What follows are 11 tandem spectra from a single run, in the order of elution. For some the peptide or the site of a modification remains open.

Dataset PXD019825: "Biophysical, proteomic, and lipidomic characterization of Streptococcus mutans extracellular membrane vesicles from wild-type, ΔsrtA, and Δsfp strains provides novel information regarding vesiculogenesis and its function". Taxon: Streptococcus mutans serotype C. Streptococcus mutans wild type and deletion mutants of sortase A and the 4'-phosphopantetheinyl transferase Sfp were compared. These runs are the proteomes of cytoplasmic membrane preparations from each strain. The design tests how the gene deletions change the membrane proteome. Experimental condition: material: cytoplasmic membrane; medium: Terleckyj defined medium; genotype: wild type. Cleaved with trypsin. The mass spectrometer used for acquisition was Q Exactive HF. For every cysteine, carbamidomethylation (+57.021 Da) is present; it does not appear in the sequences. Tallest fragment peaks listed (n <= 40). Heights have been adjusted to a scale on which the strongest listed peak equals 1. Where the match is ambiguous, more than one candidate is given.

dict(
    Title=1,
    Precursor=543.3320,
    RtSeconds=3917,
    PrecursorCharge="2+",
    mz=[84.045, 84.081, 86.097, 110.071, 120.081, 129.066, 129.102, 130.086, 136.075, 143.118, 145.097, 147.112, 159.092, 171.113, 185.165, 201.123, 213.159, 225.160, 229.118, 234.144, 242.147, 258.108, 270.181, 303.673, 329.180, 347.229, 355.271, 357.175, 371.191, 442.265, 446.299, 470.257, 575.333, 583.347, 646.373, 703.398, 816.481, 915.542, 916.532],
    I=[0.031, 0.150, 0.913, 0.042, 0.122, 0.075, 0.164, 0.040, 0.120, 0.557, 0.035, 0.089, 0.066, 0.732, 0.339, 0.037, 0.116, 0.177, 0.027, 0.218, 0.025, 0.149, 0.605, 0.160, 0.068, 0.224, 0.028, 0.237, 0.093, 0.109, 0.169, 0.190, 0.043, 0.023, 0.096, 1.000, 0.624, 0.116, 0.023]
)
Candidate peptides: {"GLVIGAEVLSK": "99%"}
Calculated monoisotopic mass: 1084.6492 Da | Precursor error: +0.2 ppm
Interpreted peaks:
mz,ion
84.05,Imm-E-18
84.08,Imm-K-17
86.10,Imm-L/I
129.07,int. GA
129.10,y1-18
130.09,y1-17
143.12,a2
147.11,y1
171.11,b2
185.17,int. LV-28
201.12,int. LS
213.16,int. LV
229.12,int. EV
234.14,y2
242.15,int. IGA
258.11,int. GAE
270.18,b3
347.23,y3
357.18,int. GAEV
371.19,int. IGAE
446.30,y4
575.33,y5
646.37,y6
703.40,y7
816.48,y8
915.54,y9

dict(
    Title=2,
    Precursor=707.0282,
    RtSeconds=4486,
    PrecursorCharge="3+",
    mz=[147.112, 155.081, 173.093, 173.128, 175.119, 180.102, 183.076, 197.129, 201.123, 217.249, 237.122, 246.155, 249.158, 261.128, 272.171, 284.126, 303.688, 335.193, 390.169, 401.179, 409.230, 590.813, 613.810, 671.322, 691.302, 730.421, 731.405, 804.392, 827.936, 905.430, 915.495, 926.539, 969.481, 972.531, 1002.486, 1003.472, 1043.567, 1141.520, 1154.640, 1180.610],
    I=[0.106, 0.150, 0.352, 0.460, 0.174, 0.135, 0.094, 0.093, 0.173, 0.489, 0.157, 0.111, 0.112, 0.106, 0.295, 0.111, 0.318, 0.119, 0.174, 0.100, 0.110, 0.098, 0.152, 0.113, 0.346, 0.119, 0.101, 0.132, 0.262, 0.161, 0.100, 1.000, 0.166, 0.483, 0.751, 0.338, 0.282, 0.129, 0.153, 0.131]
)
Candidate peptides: {"EATYTM(+15.99)LLHAGPEIAVASTK": "90%"}
Calculated monoisotopic mass: 2118.0667 Da | Precursor error: -1.9 ppm
Interpreted peaks:
mz,ion
147.11,y1
173.09,a2
183.08,b2-18
284.13,b3-18
335.19,y3
590.81,y12^2
827.94,y16^2
915.50,y9
972.53,y10
1043.57,y11
1180.61,y12

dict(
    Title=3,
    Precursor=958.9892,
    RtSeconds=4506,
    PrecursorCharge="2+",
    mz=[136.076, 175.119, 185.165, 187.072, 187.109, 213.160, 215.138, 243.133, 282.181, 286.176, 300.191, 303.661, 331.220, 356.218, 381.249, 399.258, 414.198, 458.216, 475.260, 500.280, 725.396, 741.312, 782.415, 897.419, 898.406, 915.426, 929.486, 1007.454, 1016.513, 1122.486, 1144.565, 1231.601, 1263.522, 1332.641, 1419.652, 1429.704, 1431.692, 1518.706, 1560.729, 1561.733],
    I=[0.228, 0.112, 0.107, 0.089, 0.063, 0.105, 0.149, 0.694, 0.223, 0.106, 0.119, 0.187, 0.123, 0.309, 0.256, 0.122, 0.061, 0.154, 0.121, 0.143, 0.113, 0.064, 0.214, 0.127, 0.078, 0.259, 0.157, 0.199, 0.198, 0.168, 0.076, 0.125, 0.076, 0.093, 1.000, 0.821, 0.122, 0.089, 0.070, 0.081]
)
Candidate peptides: {"VISVVPSIDTGVCDAQTR": "90%"}
Calculated monoisotopic mass: 1915.9673 Da | Precursor error: -1.8 ppm
Interpreted peaks:
mz,ion
175.12,y1
185.17,a2
213.16,b2
282.18,b3-18
286.18,int. SVV
300.19,b3
381.25,b4-18
399.26,b4
475.26,y4
1007.45,y9
1122.49,y10
1419.65,y13
1518.71,y14
Probable co-eluting peptide: IEIMPTSQSFGPQPVER, charge 2, m/z 958.48; its peaks: b2 243.13, b3 356.22, y4 500.28, y6 725.40, y7 782.42, y8 929.49, y9 1016.51, y10 1144.57, y11 1231.60, y13 1429.70

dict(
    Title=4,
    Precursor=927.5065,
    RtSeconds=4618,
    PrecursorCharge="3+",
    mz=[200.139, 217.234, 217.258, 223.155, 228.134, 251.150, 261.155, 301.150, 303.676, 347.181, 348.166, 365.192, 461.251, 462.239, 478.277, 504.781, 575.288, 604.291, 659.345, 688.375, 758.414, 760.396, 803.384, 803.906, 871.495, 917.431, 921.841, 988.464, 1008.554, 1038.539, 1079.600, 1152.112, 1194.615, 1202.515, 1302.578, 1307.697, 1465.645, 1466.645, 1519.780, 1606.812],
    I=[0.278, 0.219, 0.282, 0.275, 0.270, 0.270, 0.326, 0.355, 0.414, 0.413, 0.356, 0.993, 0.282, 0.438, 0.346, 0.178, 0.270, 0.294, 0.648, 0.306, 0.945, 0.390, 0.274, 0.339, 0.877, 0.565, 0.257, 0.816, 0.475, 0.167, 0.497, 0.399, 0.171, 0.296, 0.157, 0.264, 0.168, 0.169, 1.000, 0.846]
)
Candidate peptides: {"QVHINIVEIKSPDLDAHLVGENIAR": "99%"}
Calculated monoisotopic mass: 2779.4981 Da | Precursor error: -0.1 ppm
Interpreted peaks:
mz,ion
200.14,a2
223.16,int. HI-28
228.13,b2
251.15,int. HI
347.18,b3-18
348.17,b3-17
365.19,b3
461.25,b4-17
478.28,b4
504.78,y9^2
575.29,b5-17
659.35,y6
688.38,b6-17
758.41,y7
760.40,y14^2
803.91,y15^2
871.50,y8
921.84,precursor-17^3
1008.55,y9
1038.54,y19^2
1079.60,y10
1152.11,y21^2
1194.62,y11
1307.70,y12
1519.78,y14
1606.81,y15

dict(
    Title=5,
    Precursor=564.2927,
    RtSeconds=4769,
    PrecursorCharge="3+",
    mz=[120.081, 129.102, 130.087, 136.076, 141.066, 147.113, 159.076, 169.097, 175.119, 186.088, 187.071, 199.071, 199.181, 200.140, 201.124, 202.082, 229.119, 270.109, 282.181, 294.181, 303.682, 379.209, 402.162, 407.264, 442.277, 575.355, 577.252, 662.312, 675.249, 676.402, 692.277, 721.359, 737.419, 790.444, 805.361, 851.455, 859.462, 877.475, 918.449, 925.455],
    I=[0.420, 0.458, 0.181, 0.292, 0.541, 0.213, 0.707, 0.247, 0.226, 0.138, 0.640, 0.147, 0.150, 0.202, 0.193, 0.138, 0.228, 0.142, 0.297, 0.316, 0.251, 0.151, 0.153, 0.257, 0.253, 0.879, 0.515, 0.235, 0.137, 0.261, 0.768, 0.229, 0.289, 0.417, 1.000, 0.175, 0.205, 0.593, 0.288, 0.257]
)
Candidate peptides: {"GELDTANISNTPALFK": "99%"}
Calculated monoisotopic mass: 1689.8574 Da | Precursor error: -0.6 ppm
Interpreted peaks:
mz,ion
120.08,Imm-F
129.10,y1-18
130.09,y1-17
147.11,y1
159.08,a2
187.07,b2
282.18,int. PAL
294.18,y2
402.16,int. DTAN
407.26,y3
575.36,y5
676.40,y6
790.44,y7
859.46,y8-18
877.48,y8
Probable co-eluting peptide: IEAAYNLLLDNCQR, charge 3, m/z 564.95; its peaks: y1 175.12, y4 577.25, b6 662.31, y5 692.28, y6 805.36, y7 918.45

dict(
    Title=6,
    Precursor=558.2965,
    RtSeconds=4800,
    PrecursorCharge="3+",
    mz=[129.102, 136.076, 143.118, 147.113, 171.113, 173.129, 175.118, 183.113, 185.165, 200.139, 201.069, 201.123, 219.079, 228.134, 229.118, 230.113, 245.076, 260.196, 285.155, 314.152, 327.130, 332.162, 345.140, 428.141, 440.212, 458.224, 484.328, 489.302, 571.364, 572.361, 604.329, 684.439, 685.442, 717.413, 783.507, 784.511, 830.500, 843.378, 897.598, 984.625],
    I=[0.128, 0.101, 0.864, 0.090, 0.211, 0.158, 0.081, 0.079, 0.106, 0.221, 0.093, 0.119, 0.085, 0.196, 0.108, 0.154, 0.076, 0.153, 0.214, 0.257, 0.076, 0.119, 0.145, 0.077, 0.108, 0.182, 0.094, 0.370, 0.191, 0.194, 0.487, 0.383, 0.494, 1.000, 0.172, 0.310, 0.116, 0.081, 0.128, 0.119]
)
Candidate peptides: {"GINLDENSIIDTQIK": "99%"}
Calculated monoisotopic mass: 1671.8679 Da | Precursor error: -0.2 ppm
Interpreted peaks:
mz,ion
129.10,y1-18
143.12,a2
147.11,y1
171.11,b2
173.13,int. SI-28
183.11,int. SI-18
200.14,int. IN-28
201.12,int. SI
228.13,int. IN
229.12,int. LD
230.11,int. TQ
245.08,int. DE
260.20,y2
285.16,b3
327.13,int. DTQ-18
345.14,int. DTQ
458.22,int. IDTQ
489.30,y4
604.33,y5
717.41,y6
830.50,y7
843.38,b8

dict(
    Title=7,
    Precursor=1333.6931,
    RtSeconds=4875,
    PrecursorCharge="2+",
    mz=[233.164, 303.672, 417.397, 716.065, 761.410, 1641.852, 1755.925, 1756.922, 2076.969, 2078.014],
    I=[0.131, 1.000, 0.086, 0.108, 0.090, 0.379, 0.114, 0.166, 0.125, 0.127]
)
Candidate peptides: {"FIETVGTYNPLVTENQVTLKEDR": "60%"}
Interpreted peaks:
mz,ion
233.16,a2
761.41,y6
1641.85,y14
1755.93,y15
1756.92,y15+i

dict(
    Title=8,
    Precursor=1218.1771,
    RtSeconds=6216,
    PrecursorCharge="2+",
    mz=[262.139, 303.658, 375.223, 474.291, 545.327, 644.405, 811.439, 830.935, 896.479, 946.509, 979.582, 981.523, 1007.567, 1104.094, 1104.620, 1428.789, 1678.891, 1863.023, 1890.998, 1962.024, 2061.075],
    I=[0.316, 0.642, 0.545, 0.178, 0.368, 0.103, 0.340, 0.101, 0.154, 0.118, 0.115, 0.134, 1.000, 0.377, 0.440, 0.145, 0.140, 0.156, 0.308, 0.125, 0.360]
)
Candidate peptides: {"LDGAAQRVPVPTGSVTELVAVLDK": "90%"}
Calculated monoisotopic mass: 2434.3431 Da | Precursor error: -1.4 ppm
Interpreted peaks:
mz,ion
262.14,y2
375.22,y3
474.29,y4
545.33,y5
644.41,y6
811.44,b8
830.94,b17-18^2
896.48,b18^2
981.52,b20^2
1007.57,b10
1104.62,b11
1428.79,y14
1678.89,b17
1863.02,y18-17
1891.00,b19

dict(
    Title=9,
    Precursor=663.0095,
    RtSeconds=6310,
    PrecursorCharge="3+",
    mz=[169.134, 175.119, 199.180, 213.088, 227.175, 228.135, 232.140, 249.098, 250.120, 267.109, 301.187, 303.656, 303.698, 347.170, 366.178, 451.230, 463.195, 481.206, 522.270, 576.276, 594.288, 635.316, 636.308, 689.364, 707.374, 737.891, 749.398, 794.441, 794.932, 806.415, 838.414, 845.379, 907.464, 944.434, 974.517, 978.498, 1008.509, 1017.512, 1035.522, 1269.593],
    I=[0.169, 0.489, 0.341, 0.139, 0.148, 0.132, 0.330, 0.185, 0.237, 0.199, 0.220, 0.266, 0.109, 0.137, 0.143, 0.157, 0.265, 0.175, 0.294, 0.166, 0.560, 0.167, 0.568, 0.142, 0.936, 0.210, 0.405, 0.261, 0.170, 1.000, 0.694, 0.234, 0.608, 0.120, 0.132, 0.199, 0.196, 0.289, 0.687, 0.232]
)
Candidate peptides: {"EHVDLIMLGATGLNAFER picked at isotope +1": "90%"}
Calculated monoisotopic mass: 1985.0040 Da
Interpreted peaks:
mz,ion
175.12,y1
199.18,int. LI-28
227.18,int. LI
228.14,int. LN
249.10,b2-18
267.11,b2
366.18,b3
451.23,y3
463.20,b4-18
481.21,b4
522.27,y4
576.28,b5-18
594.29,b5
636.31,y5
689.36,b6-18
707.37,b6
749.40,y6
806.42,y7
838.41,b7
907.46,y8
978.50,y9
1008.51,b9
1017.51,y10-18
1035.52,y10

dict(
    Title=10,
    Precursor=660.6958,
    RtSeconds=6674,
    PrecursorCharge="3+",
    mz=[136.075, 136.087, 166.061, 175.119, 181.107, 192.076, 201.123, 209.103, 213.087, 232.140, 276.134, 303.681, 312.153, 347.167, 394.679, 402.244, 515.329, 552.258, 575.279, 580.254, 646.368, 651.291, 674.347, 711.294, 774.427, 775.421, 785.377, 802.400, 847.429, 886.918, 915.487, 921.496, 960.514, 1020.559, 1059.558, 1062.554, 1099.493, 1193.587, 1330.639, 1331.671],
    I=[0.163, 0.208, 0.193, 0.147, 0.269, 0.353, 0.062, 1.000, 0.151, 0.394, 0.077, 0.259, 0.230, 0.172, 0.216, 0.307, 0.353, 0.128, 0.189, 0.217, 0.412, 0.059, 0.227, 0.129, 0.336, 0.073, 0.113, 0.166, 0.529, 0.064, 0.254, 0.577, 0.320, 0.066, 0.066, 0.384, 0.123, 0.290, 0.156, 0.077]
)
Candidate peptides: {"VAYKGAAADIVFQMLGGIR": "90%"}
Calculated monoisotopic mass: 1979.0663 Da | Precursor error: -0.3 ppm
Interpreted peaks:
mz,ion
136.08,Imm-Y
175.12,y1
402.24,y4
515.33,y5
646.37,y6
774.43,y7
847.43,b9
921.50,y8
960.51,b10
1020.56,y9
Probable co-eluting peptide: AHPDVMHMFLQVLDDGR, charge 3, m/z 660.99; its peaks: b2 209.10, y2 232.14, y3 347.17, y5 575.28, b6 651.29, y6 674.35, y7 802.40, y8 915.49, y9 1062.55, y10 1193.59

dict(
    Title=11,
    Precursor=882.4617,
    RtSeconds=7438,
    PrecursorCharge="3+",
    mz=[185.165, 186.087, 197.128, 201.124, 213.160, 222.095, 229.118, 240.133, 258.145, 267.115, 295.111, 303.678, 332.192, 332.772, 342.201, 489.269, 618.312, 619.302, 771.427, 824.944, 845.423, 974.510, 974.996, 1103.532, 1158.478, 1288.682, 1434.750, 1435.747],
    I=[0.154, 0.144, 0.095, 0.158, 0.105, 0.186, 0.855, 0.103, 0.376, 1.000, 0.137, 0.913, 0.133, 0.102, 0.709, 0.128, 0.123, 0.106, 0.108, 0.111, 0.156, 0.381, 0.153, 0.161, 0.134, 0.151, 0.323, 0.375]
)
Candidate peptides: {"LDLVEEGQLDVFNSLKNIENVEK": "90%"}
Calculated monoisotopic mass: 2644.3596 Da | Precursor error: +1.4 ppm
Interpreted peaks:
mz,ion
201.12,a2
229.12,b2
258.15,y2-18
342.20,b3
489.27,y4
618.31,y5
824.94,y14^2
845.42,y7
1434.75,y12
1435.75,y12+i